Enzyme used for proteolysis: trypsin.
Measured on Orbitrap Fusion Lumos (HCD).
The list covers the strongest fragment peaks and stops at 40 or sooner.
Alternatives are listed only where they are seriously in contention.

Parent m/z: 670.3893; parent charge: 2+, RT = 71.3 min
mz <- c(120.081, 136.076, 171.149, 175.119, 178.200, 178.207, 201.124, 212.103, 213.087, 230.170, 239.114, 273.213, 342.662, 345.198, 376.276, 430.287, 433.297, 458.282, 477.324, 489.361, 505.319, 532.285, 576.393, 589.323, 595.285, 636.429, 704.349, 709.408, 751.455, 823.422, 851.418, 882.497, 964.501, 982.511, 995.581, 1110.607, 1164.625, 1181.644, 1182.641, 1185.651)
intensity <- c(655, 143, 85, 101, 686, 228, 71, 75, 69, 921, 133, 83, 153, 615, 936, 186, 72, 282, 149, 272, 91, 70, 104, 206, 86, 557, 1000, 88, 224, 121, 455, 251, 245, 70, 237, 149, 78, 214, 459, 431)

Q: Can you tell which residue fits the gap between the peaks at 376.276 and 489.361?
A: It works out to 113.085, which fits leucine or isoleucine (L/I) (residue mass 113.084).

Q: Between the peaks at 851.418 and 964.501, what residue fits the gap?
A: A difference of 113.083 is observed; it matches leucine or isoleucine (L/I), residue mass 113.084.

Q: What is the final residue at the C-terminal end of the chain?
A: Residue: lysine (K).

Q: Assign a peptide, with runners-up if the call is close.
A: [TMT6plex]-DIMDFLK[TMT6plex], near certain

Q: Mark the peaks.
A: 120.081 imm(F), 230.170 whole tag, 345.198 b(1), 376.276 y(1), 430.287 a(2), 458.282 b(2), 489.361 y(2), 589.323 b(3), 636.429 y(3), 704.349 b(4), 751.455 y(4), 823.422 a(5), 851.418 b(5), 882.497 y(5), 964.501 b(6), 995.581 y(6)

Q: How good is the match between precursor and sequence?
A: Theory gives m/z 670.3884; the error is then +1.3 ppm.

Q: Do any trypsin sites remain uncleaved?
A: Missed cleavages: none.